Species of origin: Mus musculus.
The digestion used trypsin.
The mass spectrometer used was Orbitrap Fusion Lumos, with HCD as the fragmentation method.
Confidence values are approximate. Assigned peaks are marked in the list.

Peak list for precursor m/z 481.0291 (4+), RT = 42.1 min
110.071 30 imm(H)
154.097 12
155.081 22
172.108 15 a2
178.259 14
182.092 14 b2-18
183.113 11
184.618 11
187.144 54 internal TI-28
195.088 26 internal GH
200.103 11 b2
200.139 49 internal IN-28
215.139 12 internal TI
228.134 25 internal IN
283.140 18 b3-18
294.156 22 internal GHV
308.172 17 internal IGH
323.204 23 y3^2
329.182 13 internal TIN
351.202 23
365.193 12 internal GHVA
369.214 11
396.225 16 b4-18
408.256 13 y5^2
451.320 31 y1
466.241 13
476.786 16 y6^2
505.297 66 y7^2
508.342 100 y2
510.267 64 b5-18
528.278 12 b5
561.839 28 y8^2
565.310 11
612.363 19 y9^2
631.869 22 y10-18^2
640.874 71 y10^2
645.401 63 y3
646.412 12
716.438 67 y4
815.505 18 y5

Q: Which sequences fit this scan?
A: QATINIGTIGHVAHGK[TMTpro] (confidence 0.99)

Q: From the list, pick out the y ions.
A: y1, y2, y3, y4, y5, y6, y7, y8, y9 and y10.